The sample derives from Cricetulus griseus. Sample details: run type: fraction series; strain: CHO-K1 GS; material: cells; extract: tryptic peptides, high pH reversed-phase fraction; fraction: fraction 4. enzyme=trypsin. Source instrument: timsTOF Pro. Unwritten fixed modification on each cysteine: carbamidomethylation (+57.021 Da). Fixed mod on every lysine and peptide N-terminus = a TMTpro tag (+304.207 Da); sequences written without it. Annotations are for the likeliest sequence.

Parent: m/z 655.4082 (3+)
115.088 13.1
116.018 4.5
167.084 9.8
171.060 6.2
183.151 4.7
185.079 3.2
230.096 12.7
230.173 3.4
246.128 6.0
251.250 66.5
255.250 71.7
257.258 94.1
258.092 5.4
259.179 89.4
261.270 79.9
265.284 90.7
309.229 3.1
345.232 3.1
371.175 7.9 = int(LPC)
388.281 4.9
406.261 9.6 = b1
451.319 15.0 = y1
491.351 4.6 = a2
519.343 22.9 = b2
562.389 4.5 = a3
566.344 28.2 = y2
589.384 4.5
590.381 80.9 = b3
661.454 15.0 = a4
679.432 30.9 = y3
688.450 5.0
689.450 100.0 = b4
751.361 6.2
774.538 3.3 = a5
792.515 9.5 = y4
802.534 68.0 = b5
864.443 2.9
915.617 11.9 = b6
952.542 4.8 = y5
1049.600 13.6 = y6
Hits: {"TIAVLLPCLLDK": "secure, 99%"}
Modified residues: only the fixed ones
Molecular formula: C78[13C]14H160N16[15N]4O23S
Precursor error: -0.5 ppm
Bonds covered: 11 of 11
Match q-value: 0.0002
Residues whose order the peaks leave open: none